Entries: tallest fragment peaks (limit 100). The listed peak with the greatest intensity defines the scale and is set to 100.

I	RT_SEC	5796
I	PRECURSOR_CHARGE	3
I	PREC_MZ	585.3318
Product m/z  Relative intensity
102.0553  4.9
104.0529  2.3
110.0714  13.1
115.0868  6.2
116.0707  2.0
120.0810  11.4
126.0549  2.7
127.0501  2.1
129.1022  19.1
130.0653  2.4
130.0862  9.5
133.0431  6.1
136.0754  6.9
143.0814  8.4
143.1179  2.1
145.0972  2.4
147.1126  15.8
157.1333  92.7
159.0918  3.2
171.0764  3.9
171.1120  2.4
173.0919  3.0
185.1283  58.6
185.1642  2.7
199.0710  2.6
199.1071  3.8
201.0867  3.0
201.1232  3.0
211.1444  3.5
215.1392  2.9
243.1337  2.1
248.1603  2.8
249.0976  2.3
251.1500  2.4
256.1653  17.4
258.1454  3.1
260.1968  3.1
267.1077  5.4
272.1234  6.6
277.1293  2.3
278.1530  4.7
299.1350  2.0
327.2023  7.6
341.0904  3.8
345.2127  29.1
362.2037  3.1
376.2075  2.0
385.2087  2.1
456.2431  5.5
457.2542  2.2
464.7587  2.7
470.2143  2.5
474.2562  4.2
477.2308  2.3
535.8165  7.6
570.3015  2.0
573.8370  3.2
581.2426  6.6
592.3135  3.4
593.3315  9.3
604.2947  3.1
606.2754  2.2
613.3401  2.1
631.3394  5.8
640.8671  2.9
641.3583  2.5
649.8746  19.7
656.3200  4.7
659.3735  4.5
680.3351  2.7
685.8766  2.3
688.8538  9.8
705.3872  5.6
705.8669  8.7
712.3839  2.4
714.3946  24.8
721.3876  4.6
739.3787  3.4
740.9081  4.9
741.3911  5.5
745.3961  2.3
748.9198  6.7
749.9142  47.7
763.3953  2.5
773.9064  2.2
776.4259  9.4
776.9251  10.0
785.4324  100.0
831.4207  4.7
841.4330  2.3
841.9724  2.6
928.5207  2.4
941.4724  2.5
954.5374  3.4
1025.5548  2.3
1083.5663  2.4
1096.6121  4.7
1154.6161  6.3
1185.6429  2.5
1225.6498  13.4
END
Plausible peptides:
- ALAAELN(deam)QLRAKEPTK (confidence 0.98)
Share of listed intensity explained: 70% | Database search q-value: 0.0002 | From protein: Glial fibrillary acidic protein (GFAP, P14136) | Location: 96-111 | Observed mass: 1752.974 Da
Matched peaks: y14(2+) 785.4324; a2 157.1333; b2 185.1283; y13(2+) 749.9142; y3 345.2127; y12(2+) 714.3946; y11(2+) 649.8746; y1-H2O 129.1022; b3 256.1653; y1 147.1126; y14-NH3(2+) 776.9251; y1-NH3 130.0862; y14-H2O(2+) 776.4259; y10(2+) 593.3315; internal AA 143.0814; y9(2+) 535.8165; b4 327.2023; internal AAE 272.1234; internal AA-CO 115.0868; b13(2+) 705.3872; b5 456.2431; y13-H2O(2+) 740.9081; immonium E 102.0553; y4 474.2562; internal PT 199.1071; internal KE 258.1454; internal AE-CO 173.0919; internal AE 201.0867; internal EL-CO 215.1392; b12(2+) 640.8671; y2 248.1603; y15(2+) 841.9724; y11-NH3(2+) 641.3583; internal PT-CO 171.1120; b14-NH3(2+) 745.3961; internal EL 243.1337; internal LAAE 385.2087; y2-NH3(2+) 116.0707

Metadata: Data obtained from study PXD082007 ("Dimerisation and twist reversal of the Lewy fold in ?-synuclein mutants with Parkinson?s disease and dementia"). The sample comes from Homo sapiens. Recorded for this sample: material: brain; extract: sarkosyl-insoluble fraction; clinical group: Parkinson's disease; method: label-free LC-MS/MS, Q Exactive Plus. Digest: trypsin. Fragmentation | HCD.